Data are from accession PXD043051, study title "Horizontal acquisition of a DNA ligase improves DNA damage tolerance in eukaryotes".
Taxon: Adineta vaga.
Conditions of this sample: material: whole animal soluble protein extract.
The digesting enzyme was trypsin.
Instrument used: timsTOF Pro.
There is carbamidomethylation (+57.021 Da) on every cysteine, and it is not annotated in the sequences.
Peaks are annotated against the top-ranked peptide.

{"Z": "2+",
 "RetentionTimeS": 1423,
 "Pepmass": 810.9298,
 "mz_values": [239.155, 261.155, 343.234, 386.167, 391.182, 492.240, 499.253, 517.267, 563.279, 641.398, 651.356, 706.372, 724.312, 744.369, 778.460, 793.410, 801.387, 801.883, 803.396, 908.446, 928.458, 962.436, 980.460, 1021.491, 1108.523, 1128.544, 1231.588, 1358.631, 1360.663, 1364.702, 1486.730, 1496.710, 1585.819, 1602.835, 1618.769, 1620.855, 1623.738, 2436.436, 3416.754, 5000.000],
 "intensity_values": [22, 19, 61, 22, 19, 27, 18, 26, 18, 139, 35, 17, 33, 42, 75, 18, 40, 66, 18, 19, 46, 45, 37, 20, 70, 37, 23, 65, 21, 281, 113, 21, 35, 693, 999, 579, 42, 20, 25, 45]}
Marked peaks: {"y3": 261.155, "y7": 641.398, "y8": 778.460, "y13": 1364.702, "b8": 980.460, "parent": 1620.855}
Leading candidate: QKPSCEIHPLGIGGK, high
Molecular formula: C70H117N21O21S
Precursor neutral mass: 1619.845 Da